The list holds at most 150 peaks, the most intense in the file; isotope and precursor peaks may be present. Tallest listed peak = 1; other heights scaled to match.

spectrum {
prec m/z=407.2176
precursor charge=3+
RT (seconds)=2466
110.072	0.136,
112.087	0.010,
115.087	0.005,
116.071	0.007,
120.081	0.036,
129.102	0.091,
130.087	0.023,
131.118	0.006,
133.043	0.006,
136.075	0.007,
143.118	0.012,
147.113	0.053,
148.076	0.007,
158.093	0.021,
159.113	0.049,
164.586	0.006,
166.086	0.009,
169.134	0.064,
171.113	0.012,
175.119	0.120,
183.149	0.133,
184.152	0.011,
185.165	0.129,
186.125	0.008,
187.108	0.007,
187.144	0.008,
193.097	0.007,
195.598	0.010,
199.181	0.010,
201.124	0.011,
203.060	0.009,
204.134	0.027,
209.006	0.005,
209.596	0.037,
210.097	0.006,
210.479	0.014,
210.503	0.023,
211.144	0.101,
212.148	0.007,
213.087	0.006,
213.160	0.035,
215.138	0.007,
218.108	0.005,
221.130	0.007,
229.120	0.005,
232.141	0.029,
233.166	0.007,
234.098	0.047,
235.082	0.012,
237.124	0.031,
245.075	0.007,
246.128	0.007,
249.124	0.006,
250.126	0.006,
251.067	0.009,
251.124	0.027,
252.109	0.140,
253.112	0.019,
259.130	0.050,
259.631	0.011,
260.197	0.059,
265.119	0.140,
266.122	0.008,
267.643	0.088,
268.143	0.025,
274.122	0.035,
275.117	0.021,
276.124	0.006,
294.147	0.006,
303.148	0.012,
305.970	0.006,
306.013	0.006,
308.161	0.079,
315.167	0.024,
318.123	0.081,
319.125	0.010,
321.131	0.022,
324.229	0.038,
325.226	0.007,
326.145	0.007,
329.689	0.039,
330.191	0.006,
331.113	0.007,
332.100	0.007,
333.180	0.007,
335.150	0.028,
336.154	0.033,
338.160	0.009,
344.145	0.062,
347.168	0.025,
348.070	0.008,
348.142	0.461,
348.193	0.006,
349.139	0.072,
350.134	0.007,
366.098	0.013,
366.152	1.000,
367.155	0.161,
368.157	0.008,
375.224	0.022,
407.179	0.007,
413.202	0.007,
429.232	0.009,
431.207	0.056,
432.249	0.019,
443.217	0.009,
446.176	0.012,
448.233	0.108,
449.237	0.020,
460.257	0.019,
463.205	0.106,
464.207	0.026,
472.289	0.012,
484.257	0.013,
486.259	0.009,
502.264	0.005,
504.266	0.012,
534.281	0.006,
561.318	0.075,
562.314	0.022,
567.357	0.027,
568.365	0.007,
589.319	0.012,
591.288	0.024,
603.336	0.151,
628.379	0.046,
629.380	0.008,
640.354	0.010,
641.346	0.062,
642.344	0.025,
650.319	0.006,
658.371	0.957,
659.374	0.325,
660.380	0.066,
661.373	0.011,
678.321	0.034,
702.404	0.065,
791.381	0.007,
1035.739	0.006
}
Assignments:
* 175.119 = y1 +R
* 335.150 = y2 +C[Carbamidomethyl]
* 448.233 = y3 +L
* 561.318 = y4 +I
* 658.371 = y5 +P
* 329.689 = y5^2
* 252.109 = b2 +HN
* 366.152 = b3 +N
* 463.205 = b4 +P
* 158.093 = y1-NH3
* 318.123 = y2-NH3
* 431.207 = y3-NH3
* 641.346 = y5-NH3
* 234.098 = b2-H2O
* 235.082 = b2-NH3
* 348.142 = b3-H2O
* 446.176 = b4-NH3
* 338.160 = a3
* 183.149 = int(PI-CO)
* 211.144 = int(PI)
* 246.128 = int(LC[Carbamidomethyl]-CO)
* 274.122 = int(LC[Carbamidomethyl])
* 324.229 = int(PIL)
* 326.145 = int(NNP)
* 484.257 = int(PILC[Carbamidomethyl])
* 110.072 = imm(H)
* 112.087 = imm(R-NH3)
* 133.043 = imm(C(cam))
* 184.152 = int(PI-CO) isotope
* 212.148 = int(PI) isotope
* 253.112 = b2 isotope
* 319.125 = y2-NH3 isotope
* 330.191 = y5^2 isotope
* 367.155 = b3 isotope
* 368.157 = b3 2nd isotope
* 449.237 = y3 isotope
* 464.207 = b4 isotope
* 642.344 = y5-NH3 isotope
* 659.374 = y5 isotope
* 660.380 = y5 2nd isotope
Candidates: {"HNNPVPILC[Carbamidomethyl]R": "confident"}
Modifications: carbamidomethylation on C9
Formula: C52H86N18O14S
Theoretical neutral mass: 1218.6292 Da
Share of listed intensity explained: 66%
Neutral mass: 1218.631 Da

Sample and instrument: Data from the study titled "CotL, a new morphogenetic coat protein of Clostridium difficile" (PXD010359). The sample originates from Clostridioides difficile 630. Recorded for this sample: strain: 630; material: spores; extract: total spore proteins, urea 8 M. Proteins were cut into peptides with trypsin. Fragmentation by HCD; spectra measured on Q Exactive HF.